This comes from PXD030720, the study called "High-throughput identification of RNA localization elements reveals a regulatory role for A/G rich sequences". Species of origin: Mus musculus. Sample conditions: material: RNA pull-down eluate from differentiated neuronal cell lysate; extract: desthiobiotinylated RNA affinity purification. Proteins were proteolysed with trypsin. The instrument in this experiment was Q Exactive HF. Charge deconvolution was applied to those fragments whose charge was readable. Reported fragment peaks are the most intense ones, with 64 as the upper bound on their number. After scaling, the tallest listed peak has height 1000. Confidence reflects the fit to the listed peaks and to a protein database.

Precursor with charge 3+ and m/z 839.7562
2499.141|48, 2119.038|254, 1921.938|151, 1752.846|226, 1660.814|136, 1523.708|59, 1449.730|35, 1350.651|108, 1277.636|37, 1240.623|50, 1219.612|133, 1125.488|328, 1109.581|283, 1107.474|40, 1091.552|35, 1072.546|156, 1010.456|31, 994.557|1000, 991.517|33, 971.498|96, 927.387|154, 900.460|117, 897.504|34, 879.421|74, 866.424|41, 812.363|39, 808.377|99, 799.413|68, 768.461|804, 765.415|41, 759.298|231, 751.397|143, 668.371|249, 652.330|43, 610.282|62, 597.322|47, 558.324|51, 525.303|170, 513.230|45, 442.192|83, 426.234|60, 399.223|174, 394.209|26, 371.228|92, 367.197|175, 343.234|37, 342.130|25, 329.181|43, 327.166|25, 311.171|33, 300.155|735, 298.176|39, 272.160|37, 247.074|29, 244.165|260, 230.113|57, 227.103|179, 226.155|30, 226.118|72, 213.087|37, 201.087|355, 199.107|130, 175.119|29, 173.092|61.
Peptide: AEVVPTPAPQTDAMDPEPLSQVPK
How sure: 99%
Other possibilities: none
Modifications: none; Chemical formula: C110H177N27O38S; Calculated monoisotopic mass: 2516.2469 Da; Mass error: -0.0 ppm; Species: Mus musculus; Measured neutral mass: 2516.247 Da
Interpreted peaks:
173.092  a2
199.107  int PT
201.087  b2
213.087  int DP
226.118  int PQ
226.155  y2-H2O
227.103  int PE
230.113  int QT
244.165  y2
247.074  int MD
272.160  a3
298.176  int VPT
300.155  b3
311.171  int LSQ-H2O
327.166  int PQT
329.181  int LSQ
342.130  int DPE
343.234  y3
367.197  int PTPA
371.228  a4
394.209  int PAPQ
399.223  b4
426.234  int PLSQ
442.192  int PQTD
513.230  int PQTDA
525.303  int PLSQV
558.324  y5
597.322  b6
610.282  int PAPQTD
652.330  int PEPLSQ
765.415  b8
768.461  y7
897.504  y8
994.557  y9
1109.581  y10
1240.623  y11
1277.636  b13
1523.708  b15
1752.846  y16
2119.038  y20